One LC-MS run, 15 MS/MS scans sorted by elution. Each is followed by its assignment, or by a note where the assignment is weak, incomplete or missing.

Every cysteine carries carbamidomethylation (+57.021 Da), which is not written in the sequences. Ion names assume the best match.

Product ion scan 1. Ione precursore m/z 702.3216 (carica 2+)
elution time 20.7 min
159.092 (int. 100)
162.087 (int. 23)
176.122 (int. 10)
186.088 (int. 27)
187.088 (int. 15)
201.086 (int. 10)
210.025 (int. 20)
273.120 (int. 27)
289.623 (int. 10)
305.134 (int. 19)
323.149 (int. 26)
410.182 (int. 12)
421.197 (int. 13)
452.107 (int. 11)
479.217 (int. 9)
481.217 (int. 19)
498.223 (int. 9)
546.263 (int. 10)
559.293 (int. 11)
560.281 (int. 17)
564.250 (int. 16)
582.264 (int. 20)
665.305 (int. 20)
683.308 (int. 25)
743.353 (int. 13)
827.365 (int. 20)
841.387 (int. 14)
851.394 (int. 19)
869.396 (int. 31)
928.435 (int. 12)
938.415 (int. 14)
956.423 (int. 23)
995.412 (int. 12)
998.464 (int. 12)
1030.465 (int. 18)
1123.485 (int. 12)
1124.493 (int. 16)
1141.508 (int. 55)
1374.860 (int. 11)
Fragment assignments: no assignments
Peptide call: unknown
Neutral mass: 1402.629 Da

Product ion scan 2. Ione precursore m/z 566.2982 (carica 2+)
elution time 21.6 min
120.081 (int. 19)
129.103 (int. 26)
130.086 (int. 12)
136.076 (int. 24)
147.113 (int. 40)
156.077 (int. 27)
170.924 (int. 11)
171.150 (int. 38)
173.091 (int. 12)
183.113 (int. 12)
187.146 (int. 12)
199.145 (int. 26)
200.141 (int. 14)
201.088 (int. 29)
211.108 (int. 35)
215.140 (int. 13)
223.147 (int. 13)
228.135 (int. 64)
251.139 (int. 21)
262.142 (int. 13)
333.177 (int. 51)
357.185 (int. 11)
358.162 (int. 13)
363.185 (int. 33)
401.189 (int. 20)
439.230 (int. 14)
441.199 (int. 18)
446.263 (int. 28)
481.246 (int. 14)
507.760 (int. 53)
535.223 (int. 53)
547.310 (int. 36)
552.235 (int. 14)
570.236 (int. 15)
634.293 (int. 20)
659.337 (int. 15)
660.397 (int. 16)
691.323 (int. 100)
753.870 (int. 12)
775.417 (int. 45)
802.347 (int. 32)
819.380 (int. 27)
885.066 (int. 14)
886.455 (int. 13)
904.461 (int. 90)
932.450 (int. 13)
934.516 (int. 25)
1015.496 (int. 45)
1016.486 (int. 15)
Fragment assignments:
129.103 → y1-H2O
130.086 → y1-NH3
147.113 → y1
187.146 → internal-LT-CO
200.141 → a2
211.108 → b2-NH3
215.140 → internal-LT
228.135 → b2
262.142 → y2
333.177 → y3
358.162 → internal-EDL
446.263 → y4
507.760 → y9-H2O²⁺
547.310 → y5
660.397 → y6
775.417 → y7
886.455 → y8-H2O
904.461 → y8
1015.496 → y9-NH3
Peptide call: VQEDLTIADK
Match probability: 99%
Neutral mass: 1130.582 Da | Stretches of unproven order: V1-Q2

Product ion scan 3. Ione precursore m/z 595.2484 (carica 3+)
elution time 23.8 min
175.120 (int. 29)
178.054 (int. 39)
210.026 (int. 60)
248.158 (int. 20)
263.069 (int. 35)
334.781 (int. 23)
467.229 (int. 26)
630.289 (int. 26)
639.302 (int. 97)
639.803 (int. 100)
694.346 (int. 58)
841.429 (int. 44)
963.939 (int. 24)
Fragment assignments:
175.120 → y1
263.069 → b2
467.229 → y3
630.289 → y10-H2O²⁺
639.302 → y10²⁺
639.803 → y10²⁺ isotope
694.346 → y5
841.429 → y6
Peptide call: M[+15.9949]DEDPSDHFNIYER
Match probability: 90%
Neutral mass: 1782.723 Da | Stretches of unproven order: M1-D2, E3-D4, P5-H8, N10-I11, Y12-E13

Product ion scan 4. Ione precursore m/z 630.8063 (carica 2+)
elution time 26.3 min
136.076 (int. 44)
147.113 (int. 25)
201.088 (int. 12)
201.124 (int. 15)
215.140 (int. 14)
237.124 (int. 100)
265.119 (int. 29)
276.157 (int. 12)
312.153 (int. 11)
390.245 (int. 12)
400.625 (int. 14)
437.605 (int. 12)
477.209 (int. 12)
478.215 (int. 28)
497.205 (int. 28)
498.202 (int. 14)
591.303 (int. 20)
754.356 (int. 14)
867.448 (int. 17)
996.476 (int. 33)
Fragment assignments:
136.076 → imm(Y)
147.113 → y1
201.124 → internal-LS
237.124 → a2
265.119 → b2
276.157 → y2
478.215 → y4
591.303 → y5
754.356 → y6
867.448 → y7
996.476 → y8
Peptide call: TYELYLSDEK
Match probability: 99%
Neutral mass: 1259.598 Da | Stretches of unproven order: T1-Y2, S7-D8

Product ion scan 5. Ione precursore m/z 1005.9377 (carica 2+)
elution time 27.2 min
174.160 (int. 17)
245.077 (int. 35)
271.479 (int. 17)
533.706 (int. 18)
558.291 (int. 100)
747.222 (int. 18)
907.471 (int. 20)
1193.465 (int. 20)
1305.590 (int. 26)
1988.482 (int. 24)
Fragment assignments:
245.077 → b2
558.291 → y5
1193.465 → b10-H2O
1305.590 → y11
Peptide call: EDISTCNEFDELPENAK
Match probability: 60%
Neutral mass: 2009.861 Da

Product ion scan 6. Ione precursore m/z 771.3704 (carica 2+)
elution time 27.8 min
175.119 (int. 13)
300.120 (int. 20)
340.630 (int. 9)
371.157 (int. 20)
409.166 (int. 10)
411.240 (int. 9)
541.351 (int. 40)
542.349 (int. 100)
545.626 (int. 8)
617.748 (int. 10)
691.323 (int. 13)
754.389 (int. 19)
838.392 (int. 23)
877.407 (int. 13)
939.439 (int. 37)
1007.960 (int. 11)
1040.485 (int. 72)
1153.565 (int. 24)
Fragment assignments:
175.119 → y1
300.120 → b3-H2O
371.157 → b4-H2O
691.323 → y6
838.392 → y7
939.439 → y8
1040.485 → y9
1153.565 → y10
Peptide call: ESTAITTFSNMSPR
Match probability: 90%
Neutral mass: 1540.726 Da | Stretches of unproven order: E1-A4, S9-P13

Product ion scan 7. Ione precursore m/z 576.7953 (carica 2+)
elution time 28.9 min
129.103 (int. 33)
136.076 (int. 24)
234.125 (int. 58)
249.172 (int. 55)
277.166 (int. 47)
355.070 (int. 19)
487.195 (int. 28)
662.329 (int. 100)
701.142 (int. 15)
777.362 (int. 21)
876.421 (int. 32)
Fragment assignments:
129.103 → y1-H2O
136.076 → imm(Y)
662.329 → y5
777.362 → y6
876.421 → y7
Peptide call: IYVDEEKEK
Match probability: 90%
Neutral mass: 1151.576 Da | Stretches of unproven order: I1-Y2, E5-K9

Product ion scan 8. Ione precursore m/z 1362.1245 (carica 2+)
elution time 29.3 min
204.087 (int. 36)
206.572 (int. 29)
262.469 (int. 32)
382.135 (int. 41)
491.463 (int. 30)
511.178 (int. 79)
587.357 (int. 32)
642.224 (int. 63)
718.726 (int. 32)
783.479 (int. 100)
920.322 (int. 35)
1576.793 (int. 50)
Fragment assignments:
382.135 → b3
511.178 → b4
587.357 → y6
642.224 → b5
783.479 → y8
920.322 → b7
1576.793 → y16
Peptide call: [+42.0106]-SDHEMYDNIDAGASQTYPVQAGAIK
Match probability: 90%
Neutral mass: 2722.234 Da | Stretches of unproven order: S1-H3, Y6-D7, N8-I9, D10-Y17, P18-V19, Q20-K25

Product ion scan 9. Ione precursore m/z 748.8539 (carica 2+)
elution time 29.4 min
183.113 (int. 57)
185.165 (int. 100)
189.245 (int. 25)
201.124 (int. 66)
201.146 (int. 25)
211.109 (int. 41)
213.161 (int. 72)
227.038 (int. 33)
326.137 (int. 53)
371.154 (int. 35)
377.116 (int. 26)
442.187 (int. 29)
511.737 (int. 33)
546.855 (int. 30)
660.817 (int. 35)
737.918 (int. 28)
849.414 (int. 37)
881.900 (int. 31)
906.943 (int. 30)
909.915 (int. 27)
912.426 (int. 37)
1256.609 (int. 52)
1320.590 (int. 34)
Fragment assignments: no assignments
Peptide call: unidentified
Neutral mass: 1495.693 Da

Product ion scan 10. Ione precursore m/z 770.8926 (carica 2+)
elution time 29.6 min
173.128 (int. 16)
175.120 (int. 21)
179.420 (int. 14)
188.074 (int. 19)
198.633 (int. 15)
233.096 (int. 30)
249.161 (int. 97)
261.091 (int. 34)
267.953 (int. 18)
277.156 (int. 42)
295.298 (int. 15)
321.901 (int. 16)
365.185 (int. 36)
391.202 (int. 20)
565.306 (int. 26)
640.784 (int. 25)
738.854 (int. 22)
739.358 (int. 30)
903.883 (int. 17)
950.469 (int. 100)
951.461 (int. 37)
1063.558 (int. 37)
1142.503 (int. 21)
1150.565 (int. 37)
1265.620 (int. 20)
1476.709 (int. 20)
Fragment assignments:
249.161 → a2
277.156 → b2
365.185 → y3
391.202 → b3
565.306 → y5
950.469 → y9
1063.558 → y10
1150.565 → y11
Peptide call: YLNSIGDNVSISMK
Match probability: 90%
Neutral mass: 1539.771 Da | Stretches of unproven order: Y1-L2, G6-V9, S10-I11, S12-K14

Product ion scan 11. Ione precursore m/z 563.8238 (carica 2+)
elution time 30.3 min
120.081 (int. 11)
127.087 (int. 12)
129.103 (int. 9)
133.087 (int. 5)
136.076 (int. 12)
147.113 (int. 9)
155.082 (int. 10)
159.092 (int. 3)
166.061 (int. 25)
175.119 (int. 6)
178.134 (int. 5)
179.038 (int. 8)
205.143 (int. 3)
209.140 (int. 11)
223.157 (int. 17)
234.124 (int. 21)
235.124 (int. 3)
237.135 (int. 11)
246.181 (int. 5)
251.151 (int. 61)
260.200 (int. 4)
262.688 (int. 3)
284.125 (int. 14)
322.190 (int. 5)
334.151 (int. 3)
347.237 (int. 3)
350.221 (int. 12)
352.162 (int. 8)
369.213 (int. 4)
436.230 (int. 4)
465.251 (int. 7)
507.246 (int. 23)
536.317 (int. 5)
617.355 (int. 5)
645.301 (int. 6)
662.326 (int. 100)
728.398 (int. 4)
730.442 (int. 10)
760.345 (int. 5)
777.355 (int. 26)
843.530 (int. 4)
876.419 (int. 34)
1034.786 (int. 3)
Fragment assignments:
127.087 → a2
129.103 → y1-H2O
147.113 → y1
155.082 → b2
246.181 → y2
284.125 → b3
617.355 → y5
730.442 → y6
843.530 → y7
Peptide call: GPEIIIEEVK
Match probability: 90%
Neutral mass: 1125.633 Da | Stretches of unproven order: G1-P2, I6-E8

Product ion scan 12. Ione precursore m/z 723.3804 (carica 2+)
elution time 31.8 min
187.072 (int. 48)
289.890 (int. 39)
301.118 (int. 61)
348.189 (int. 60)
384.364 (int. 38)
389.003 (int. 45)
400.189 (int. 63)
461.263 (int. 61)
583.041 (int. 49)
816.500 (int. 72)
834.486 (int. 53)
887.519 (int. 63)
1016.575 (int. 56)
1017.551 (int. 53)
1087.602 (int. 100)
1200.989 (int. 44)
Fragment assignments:
187.072 → b2
348.189 → y3
887.519 → y8
1016.575 → y9
1087.602 → y10
Peptide call: ADATAEAIEIISNK
Match probability: 90%
Neutral mass: 1444.746 Da | Stretches of unproven order: A1-D2, A3-T4, A7-I11, S12-K14

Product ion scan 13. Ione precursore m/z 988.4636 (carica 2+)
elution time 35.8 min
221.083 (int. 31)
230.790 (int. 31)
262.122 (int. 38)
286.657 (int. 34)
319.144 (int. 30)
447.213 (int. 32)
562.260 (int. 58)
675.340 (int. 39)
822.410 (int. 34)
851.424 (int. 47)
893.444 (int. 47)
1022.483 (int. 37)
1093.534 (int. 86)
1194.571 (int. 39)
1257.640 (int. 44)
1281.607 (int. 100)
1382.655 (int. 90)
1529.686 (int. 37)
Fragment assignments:
262.122 → b3
562.260 → y5
675.340 → y6
822.410 → y7
893.444 → y8
1022.483 → y9
1093.534 → y10
1194.571 → y11
1281.607 → y12
1382.655 → y13
Peptide call: FGGANFTSTAEAFISENGR
Match probability: 99%
Neutral mass: 1974.913 Da | Stretches of unproven order: F1-G3, A4-F6, S15-R19

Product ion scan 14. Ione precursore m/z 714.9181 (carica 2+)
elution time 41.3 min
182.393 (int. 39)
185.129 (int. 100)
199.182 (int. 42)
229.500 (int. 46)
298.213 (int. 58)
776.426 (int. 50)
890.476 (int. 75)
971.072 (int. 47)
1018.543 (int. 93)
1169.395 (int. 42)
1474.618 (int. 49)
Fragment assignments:
185.129 → b2
298.213 → b3
776.426 → y6
890.476 → y7
1018.543 → y8
Peptide call: IALIQNPLDYIR
Match probability: 90%
Neutral mass: 1427.822 Da | Stretches of unproven order: I1-A2, P7-R12

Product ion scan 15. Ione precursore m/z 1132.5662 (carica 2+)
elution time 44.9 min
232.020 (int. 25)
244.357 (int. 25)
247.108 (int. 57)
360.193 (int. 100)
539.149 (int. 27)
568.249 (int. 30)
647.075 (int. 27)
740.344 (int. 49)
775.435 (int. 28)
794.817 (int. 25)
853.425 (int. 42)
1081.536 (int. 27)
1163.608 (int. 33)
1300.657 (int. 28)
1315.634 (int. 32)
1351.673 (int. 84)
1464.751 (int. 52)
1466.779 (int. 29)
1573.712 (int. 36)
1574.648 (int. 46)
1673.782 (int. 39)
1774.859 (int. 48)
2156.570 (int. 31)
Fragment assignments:
247.108 → b2-H2O
360.193 → b3-H2O
568.249 → y4
740.344 → y6
853.425 → y7
1081.536 → y9
1315.634 → y11
1573.712 → y13
Peptide call: YTLITVEEYADILTACNFK
Match probability: 90%
Neutral mass: 2263.118 Da | Stretches of unproven order: Y1-V6, Y9-A10, D11-I12, T14-A15, C16-K19

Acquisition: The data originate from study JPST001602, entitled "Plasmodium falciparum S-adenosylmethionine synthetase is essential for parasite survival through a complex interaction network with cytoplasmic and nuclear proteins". Recorded for this sample: organism: Plasmodium falciparum; strain: NF54; extract: streptavidin pull-down of biotinylated proteins; method: nanoLC-MS/MS Orbitrap Exploris 480 DDA positive mode. The peptides result from digestion with trypsin. Fragmentation was carried out by HCD.